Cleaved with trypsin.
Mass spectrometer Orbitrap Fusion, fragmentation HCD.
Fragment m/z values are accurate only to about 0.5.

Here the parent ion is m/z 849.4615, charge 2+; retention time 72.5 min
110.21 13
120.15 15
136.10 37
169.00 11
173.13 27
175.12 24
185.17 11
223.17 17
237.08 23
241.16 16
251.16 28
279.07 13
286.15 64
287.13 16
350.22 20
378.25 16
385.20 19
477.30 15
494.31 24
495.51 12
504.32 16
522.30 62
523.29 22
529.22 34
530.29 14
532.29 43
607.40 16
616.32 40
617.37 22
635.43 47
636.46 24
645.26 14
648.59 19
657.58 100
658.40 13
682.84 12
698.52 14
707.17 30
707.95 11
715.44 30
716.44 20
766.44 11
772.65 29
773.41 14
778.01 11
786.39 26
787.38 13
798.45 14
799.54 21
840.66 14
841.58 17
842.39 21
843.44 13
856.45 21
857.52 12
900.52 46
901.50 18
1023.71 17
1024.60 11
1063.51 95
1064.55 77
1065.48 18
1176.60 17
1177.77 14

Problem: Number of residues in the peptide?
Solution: 15 amino acid residues.

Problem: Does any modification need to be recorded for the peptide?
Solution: No, there is none to report.

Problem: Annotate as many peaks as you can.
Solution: 175.12 = y1 | 529.22 = y4 | 616.32 = y5 | 715.44 = y6 | 786.39 = y7 | 900.52 = y8 | 1063.51 = y9 | 532.29 = y9++ | 1176.60 = y10 | 657.58 = y11++ | 707.17 = y12++ | 173.13 = b2 | 286.15 = b3 | 385.20 = b4 | 522.30 = b5 | 635.43 = b6 | 798.45 = b7 | 504.32 = b5-H2O | 494.31 = a5 | 607.40 = a6 | 840.66 = p-H2O++ | 110.21 = imm H | 136.10 = imm Y | 523.29 = b5 iso1 | 530.29 = y4 iso1 | 636.46 = b6 iso1 | 787.38 = y7 iso1 | 901.50 = y8 iso1 | 1064.55 = y9 iso1 | 1177.77 = y10 iso1

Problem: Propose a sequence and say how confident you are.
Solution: TAIVHLYNAVSPAWR, near certain

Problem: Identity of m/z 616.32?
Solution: m/z: 616.32 | Ion: y5 | Description: the last 5 residues (SPAWR), charge 1+